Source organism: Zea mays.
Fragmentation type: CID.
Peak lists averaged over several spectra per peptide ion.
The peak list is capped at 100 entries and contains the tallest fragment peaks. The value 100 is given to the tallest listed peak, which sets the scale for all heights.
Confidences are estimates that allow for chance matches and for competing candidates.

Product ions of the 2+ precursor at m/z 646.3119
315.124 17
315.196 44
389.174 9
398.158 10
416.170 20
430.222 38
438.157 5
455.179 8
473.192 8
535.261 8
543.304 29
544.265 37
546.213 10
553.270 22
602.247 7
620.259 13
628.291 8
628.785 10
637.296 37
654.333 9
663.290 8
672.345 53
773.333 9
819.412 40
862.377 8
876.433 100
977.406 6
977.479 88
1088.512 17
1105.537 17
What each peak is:
mz,ion
315.20,y3 +PAK
430.22,y4 +D
543.30,y5 +I
672.35,y6 +E
819.41,y7 +F
876.43,y8 +G
977.48,y9 +T
1105.54,y10 +Q
553.27,y10++
315.12,b3 +GEQ
416.17,b4 +T
473.19,b5 +G
620.26,b6 +F
862.38,b8 +EI
977.41,b9 +D
654.33,y6-H2O
1088.51,y10-NH3
544.27,y10-H2O++
398.16,b4-H2O
455.18,b5-H2O
602.25,b6-H2O
637.30,precursor-H2O++
Suggested sequence: GEQTGFEIDPAK
Confidence: 99%
Modifications: none
Protein: Isoflavone reductase homolog IRL (IRL, P52580)
Protein positions: 274-285